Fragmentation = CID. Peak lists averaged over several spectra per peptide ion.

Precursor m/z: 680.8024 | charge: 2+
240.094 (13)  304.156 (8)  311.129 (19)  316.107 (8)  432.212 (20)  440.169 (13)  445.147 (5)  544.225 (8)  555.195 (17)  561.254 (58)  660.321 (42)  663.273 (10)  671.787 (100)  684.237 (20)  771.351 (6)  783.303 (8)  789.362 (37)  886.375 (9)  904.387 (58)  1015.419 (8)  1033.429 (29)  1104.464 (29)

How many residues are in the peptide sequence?
It has 11 residues.

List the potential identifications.
QQAEDEVEQER
Certainty: 0.99

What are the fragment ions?
b_2-NH3	240.09
y_2	304.16
b_3-NH3	311.13
int(AED)	316.11
y_3	432.21
b_4-NH3	440.17
int(AEDE)	445.15
y_4-NH3	544.23
b_5-NH3	555.20
y_4	561.25
y_5	660.32
parent-H2O^2	671.79
b_6-NH3	684.24
y_6-H2O	771.35
b_7-NH3	783.30
y_6	789.36
y_7-H2O	886.38
y_7	904.39
y_8-H2O	1015.42
y_8	1033.43
y_9	1104.46

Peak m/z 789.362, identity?
m/z 789.362 = y_6; the last 6 residues (EVEQER), charge 1+.